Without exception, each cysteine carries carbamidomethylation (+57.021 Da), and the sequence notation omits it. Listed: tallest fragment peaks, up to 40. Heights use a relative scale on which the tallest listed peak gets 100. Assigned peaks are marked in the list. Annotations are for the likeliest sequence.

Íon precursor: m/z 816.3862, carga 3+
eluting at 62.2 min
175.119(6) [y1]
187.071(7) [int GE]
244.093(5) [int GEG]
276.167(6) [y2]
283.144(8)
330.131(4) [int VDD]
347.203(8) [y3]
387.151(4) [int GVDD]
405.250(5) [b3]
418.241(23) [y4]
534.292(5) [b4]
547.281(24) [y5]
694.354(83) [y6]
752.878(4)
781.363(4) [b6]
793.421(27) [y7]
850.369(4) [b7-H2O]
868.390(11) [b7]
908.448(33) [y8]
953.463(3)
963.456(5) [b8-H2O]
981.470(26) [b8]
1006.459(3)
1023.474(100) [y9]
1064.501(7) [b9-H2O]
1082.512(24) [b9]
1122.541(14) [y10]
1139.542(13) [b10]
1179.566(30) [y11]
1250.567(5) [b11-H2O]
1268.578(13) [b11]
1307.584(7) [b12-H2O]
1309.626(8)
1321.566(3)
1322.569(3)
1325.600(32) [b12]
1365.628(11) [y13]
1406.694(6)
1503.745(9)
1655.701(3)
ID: KYLECSSLTGEGVDDVFEAATR
Certainty: confident
Modifications: only the fixed ones | Elemental formula: C104H163N27O39S | Intensity explained: 91% | Bonds covered: 18 of 21 | Source protein: RHO2 protein (SMACR_03767, A0A8S8ZFP0) | Protein positions: 164-185 | Organism: Sordaria macrospora

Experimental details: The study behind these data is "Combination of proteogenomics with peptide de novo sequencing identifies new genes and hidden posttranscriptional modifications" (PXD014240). The sample was sourced from Sordaria macrospora. Sample details: strain: R19027 (wild type); genotype: wild type; genome: PRJNA391581; material: mycelium; time: 7 days; medium: BMM liquid medium; method: trypsin digestion, pH 8. Enzyme used for proteolysis: trypsin.